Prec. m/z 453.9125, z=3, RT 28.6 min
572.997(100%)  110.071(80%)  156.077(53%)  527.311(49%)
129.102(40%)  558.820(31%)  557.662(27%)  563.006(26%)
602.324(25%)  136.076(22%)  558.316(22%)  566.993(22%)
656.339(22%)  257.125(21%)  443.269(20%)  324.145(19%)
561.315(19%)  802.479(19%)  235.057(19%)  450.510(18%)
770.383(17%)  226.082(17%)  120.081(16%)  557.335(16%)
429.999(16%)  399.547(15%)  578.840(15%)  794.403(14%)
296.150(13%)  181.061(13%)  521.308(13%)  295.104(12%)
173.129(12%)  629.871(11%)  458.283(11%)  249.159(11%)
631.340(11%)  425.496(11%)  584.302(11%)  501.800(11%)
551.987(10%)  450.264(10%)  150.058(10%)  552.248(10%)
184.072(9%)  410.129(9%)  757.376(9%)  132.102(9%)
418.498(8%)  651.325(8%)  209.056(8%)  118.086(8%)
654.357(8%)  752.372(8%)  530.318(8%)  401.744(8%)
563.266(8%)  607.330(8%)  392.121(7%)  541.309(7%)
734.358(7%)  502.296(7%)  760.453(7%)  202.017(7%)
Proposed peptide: ENGGSLGSKKGVNL, 0.90
PTMs: none; Calculated mass: 1358.7154 Da; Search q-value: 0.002; Organism: Homo sapiens
Assignments: 132.102 y1 | 226.082 b2-H2O | 401.744 y8++ | 458.283 y9++ | 501.800 y10++ | 521.308 y11-H2O++ | 530.318 y11++ | 558.820 y12++ | 607.330 y13-NH3++ | 802.479 y8

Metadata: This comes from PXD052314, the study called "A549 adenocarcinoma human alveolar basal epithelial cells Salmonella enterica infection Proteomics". Organisms in this study: Escherichia coli and Homo sapiens. Experimental condition: strain: A549; material: cells. There was no protease digestion in this experiment. Spectra were recorded on Orbitrap Exploris 480 using HCD fragmentation.